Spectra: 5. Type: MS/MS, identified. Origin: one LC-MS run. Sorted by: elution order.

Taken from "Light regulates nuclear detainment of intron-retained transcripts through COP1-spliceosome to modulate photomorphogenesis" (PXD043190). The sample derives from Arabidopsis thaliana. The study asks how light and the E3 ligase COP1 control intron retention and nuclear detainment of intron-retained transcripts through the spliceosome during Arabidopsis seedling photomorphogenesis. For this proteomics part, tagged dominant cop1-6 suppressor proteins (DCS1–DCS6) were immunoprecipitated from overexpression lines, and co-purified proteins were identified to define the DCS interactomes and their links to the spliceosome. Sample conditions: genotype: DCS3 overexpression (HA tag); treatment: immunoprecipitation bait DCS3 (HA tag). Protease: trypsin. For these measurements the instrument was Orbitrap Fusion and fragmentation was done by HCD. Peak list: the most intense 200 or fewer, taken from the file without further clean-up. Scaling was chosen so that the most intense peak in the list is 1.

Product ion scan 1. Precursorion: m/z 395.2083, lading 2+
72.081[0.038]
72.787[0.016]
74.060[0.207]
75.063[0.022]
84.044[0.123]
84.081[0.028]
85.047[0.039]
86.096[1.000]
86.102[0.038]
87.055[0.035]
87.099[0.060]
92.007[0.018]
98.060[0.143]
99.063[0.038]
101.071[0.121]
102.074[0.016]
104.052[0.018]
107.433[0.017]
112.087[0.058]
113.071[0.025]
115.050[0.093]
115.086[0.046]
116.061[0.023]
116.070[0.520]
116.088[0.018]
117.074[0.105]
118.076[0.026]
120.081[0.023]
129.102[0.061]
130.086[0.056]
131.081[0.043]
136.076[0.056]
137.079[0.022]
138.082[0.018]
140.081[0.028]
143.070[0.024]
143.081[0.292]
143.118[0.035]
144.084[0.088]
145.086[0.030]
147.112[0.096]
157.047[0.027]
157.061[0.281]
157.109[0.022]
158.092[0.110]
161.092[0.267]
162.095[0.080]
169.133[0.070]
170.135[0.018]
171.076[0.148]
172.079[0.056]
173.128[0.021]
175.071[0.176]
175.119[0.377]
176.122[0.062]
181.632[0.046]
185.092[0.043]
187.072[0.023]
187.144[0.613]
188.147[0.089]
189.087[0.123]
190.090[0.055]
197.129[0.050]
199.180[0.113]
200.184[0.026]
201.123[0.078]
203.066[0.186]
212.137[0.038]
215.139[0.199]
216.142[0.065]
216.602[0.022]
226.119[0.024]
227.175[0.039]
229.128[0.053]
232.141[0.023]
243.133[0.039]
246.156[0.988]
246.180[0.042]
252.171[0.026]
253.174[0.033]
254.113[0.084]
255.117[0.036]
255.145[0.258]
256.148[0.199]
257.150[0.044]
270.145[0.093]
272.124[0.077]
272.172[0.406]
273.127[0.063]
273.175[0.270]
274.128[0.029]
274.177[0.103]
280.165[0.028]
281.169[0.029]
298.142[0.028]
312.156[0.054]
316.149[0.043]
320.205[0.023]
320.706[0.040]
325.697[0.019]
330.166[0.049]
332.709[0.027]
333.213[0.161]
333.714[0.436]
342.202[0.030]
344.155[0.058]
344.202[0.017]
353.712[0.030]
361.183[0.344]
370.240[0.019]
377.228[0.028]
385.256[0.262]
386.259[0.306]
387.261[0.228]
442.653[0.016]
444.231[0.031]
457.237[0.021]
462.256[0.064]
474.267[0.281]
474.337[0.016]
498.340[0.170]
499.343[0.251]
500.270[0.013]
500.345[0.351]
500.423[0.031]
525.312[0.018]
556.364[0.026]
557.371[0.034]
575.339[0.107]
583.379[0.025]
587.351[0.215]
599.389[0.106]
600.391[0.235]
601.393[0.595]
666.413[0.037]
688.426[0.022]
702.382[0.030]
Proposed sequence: SDLLDAR
P(correct): 95%
Chemical formula: C32H56N10O13
Mass error: -1.0 ppm
Backbone bonds with an ion: 6 of 6
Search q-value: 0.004
Observed mass: 788.402 Da
Residues the ladder does not order: none
Peaks accounted for:
175.119: y1+
246.156: y2+
361.183: y3+
474.267: y4+
587.351: y5+
702.382: y6+
203.066: b2+
316.149: b3+
157.109: y1-H2O+
158.092: y1-NH3+
229.128: y2-NH3+
344.155: y3-NH3+
457.237: y4-NH3+
298.142: b3-H2O+
175.071: a2+
342.202: int DLL
86.096: Imm-L/I
112.087: Imm-R-NH3
87.099: Imm-L/I isotope
176.122: y1+ isotope

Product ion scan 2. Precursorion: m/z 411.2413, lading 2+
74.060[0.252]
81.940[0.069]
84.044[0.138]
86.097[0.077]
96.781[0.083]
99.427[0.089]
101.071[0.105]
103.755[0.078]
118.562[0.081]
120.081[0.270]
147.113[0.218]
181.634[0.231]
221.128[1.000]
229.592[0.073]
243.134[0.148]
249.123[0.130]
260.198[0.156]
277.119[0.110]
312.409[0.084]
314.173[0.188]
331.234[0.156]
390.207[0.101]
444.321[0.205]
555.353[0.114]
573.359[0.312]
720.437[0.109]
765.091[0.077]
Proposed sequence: TFELALK
P(correct): 99%
Chemical formula: C39H64N8O11
Mass error: -1.7 ppm
Backbone bonds with an ion: 6 of 6
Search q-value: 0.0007
Observed mass: 820.468 Da
Residues the ladder does not order: none
Peaks accounted for:
147.113: y1+
260.198: y2+
331.234: y3+
444.321: y4+
573.359: y5+
720.437: y6+
249.123: b2+
555.353: y5-H2O+
74.060: a1+
221.128: a2+
243.134: int EL
277.119: int FE
314.173: int ELA
84.044: Imm-E-H2O
86.097: Imm-L/I
120.081: Imm-F

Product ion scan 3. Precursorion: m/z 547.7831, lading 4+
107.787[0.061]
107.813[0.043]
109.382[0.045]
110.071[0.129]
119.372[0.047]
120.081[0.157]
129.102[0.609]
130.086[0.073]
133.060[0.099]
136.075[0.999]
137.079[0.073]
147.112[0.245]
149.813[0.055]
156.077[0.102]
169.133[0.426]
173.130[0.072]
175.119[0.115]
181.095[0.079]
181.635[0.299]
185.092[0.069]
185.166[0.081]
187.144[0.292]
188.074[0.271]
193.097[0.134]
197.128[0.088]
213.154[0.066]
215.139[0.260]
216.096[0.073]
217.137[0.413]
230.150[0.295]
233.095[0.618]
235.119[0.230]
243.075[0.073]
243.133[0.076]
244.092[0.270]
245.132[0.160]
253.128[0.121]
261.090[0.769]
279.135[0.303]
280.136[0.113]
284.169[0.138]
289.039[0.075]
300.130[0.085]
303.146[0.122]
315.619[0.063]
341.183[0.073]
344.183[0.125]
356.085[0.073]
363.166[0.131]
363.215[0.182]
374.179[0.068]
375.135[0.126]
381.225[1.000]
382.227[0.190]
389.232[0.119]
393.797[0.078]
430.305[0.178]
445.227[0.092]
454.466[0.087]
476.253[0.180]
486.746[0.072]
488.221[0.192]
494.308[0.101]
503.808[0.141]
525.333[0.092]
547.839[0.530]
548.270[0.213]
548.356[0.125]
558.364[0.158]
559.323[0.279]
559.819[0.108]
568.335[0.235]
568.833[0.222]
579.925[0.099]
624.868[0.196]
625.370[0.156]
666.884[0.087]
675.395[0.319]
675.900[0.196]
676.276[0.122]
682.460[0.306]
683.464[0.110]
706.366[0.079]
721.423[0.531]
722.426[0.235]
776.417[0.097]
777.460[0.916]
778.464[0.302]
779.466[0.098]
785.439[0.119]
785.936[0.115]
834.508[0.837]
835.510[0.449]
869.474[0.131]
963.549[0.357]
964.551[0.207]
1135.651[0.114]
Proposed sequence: LMDQMGYTLETKPSVIPHK
P(correct): 99%
Chemical formula: C97H158N24O29S2
Mass error: -1.6 ppm
Backbone bonds with an ion: 13 of 18
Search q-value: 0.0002
Observed mass: 2187.103 Da
Residues the ladder does not order: L1-M2, D3-Q4, T11-K12, P13-V15
Peaks accounted for:
147.112: y1+
284.169: y2+
381.225: y3+
494.308: y4+
777.460: y7+
389.232: y7++
503.808: y9++
1135.651: y10+
568.335: y10++
624.868: y11++
675.395: y12++
785.439: y14++
245.132: b2+
488.221: b4+
676.276: b6+
129.102: y1-H2O+
130.086: y1-NH3+
363.215: y3-H2O+
559.323: y10-H2O++
666.884: y12-NH3++
776.417: y14-H2O++
217.137: a2+
344.183: int TLE
375.135: int MDQ
445.227: int TLET
110.071: Imm-H
136.075: Imm-Y
137.079: Imm-Y isotope
382.227: y3+ isotope
568.833: y10++ isotope
625.370: y11++ isotope
675.900: y12++ isotope
778.464: y7+ isotope
779.466: y7+ 2nd isotope
785.936: y14++ isotope
Looks chimeric with: MELYQAIVK [z=2] - b2+ 261.090, y4+ 430.305, y5+ 558.364, y6+ 721.423, y7+ 834.508, y8+ 963.549

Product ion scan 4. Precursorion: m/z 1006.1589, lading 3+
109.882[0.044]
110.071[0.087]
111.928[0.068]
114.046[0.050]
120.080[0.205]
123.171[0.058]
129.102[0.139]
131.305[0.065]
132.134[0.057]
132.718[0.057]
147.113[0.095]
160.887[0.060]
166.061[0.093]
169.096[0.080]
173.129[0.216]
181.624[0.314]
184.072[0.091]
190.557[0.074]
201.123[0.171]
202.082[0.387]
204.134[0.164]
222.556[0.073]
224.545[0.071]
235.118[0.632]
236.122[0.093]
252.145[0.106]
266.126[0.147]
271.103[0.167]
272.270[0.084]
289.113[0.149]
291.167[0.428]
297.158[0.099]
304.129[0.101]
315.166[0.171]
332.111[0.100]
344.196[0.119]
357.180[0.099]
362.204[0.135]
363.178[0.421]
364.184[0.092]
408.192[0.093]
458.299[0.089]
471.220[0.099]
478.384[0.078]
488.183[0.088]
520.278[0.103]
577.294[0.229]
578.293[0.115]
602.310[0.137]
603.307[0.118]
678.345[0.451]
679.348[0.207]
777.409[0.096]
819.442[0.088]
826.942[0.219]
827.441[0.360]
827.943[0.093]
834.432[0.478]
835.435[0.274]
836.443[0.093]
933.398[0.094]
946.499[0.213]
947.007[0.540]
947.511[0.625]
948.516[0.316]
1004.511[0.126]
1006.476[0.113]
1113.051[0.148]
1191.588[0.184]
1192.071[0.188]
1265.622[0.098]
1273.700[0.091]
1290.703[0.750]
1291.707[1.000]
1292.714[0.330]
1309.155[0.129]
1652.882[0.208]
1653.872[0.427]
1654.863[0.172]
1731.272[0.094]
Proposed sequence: LSNSSFSATDDPAAPHQPFVIGVTGGTASGK
P(correct): 90%
Chemical formula: C131H202N36O46
Mass error: -0.8 ppm
Backbone bonds with an ion: 14 of 30
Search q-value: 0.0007
Observed mass: 3015.455 Da
Residues the ladder does not order: L1-S2, S4-D11, P12-A14, P15-Q17, P18-I21, G26-T27
Peaks accounted for:
147.113: y1+
204.134: y2+
291.167: y3+
362.204: y4+
520.278: y6+
577.294: y7+
678.345: y8+
777.409: y9+
834.432: y10+
1290.703: y14+
1652.882: y17+
826.942: y17++
946.499: y20++
201.123: b2+
315.166: b3+
129.102: y1-H2O+
344.196: y4-H2O+
297.158: b3-H2O+
471.220: b5-H2O+
173.129: a2+
271.103: int SNS-H2O
289.113: int SNS
332.111: int TDD
363.178: int PHQ
110.071: Imm-H
120.080: Imm-F
364.184: int PHQ isotope
578.293: y7+ isotope
679.348: y8+ isotope
827.441: y17++ isotope
827.943: y17++ 2nd isotope
835.435: y10+ isotope
836.443: y10+ 2nd isotope
1291.707: y14+ isotope
1292.714: y14+ 2nd isotope

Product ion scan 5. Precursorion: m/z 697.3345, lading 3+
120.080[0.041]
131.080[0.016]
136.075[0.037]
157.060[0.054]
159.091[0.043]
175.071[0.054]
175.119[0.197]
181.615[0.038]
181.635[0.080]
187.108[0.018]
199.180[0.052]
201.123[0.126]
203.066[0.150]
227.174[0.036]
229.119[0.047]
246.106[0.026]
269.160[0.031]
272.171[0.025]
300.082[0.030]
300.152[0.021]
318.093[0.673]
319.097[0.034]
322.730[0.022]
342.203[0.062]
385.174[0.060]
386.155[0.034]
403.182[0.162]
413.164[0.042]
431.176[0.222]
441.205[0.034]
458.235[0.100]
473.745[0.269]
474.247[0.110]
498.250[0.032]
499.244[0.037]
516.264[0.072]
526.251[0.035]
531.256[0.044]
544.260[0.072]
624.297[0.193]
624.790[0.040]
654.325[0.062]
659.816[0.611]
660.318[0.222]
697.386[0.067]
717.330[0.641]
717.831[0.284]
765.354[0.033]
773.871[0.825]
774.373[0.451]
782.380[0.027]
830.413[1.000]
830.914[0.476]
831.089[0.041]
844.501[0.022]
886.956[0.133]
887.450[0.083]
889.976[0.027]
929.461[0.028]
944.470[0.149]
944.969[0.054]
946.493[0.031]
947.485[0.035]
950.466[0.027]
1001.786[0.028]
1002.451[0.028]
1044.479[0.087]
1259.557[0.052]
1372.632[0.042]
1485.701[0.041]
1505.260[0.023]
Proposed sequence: SDDILLDAWDFQGRPADR
P(correct): 99%
Chemical formula: C91H136N26O31
Mass error: -2.3 ppm
Backbone bonds with an ion: 11 of 17
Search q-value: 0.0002
Observed mass: 2088.982 Da
Residues the ladder does not order: S1-D2, F11-R14, P15-D17
Peaks accounted for:
175.119: y1+
458.235: y4+
473.745: y8++
531.256: y9++
624.297: y10++
659.816: y11++
717.330: y12++
773.871: y13++
830.413: y14++
886.956: y15++
944.470: y16++
203.066: b2+
318.093: b3+
431.176: b4+
544.260: b5+
441.205: y4-NH3+
654.325: y6-NH3+
929.461: y8-NH3+
1044.479: y9-NH3+
765.354: y13-NH3++
300.082: b3-H2O+
413.164: b4-H2O+
526.251: b5-H2O+
175.071: a2+
403.182: a4+
516.264: a5+
199.180: int IL-CO
201.123: int DI-CO
227.174: int IL
229.119: int DI
300.152: int LDA
342.203: int DIL
120.080: Imm-F
159.091: Imm-W
319.097: b3+ isotope
474.247: y8++ isotope
660.318: y11++ isotope
717.831: y12++ isotope
774.373: y13++ isotope
830.914: y14++ isotope
887.450: y15++ isotope
944.969: y16++ isotope